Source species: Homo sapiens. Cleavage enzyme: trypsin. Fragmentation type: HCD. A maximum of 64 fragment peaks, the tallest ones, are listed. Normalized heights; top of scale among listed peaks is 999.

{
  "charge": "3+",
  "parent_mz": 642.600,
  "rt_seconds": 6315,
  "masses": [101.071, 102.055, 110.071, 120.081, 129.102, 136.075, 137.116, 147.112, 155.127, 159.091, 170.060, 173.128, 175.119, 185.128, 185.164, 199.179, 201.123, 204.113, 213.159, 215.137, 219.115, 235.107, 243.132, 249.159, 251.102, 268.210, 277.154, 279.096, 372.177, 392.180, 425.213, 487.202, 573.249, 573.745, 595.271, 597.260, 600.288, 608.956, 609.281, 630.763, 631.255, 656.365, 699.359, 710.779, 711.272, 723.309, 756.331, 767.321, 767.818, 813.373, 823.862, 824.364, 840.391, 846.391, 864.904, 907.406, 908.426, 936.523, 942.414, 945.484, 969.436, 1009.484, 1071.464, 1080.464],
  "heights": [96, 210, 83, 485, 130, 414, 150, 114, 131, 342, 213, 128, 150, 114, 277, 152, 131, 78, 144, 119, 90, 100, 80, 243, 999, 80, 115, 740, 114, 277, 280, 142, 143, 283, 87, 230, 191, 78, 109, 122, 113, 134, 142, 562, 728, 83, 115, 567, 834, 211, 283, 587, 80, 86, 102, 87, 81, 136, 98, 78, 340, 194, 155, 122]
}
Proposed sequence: DYLLC(cam)DYN(deam)RDGDSYR
Assignment confidence: favoured
Alternative assignments: DYLLC(cam)DYNRDGDSYR isolated at M+1 (outside chance)
From protein: F-actin-capping protein subunit beta (CAPZB, P47756)
Location: 58-72
Taxon: Homo sapiens
Neutral mass: 1924.778 Da
Peak labels (top candidate):
m/z 175.119: y1
m/z 425.213: y3
m/z 597.260: y5
m/z 573.745: y9++
m/z 631.255: y10++
m/z 711.272: y11++
m/z 767.818: y12++
m/z 824.364: y13++
m/z 279.096: b2
m/z 392.180: b3
m/z 251.102: a2
m/z 249.159: YL-CO internal
m/z 277.154: YL internal
m/z 136.075: Y immonium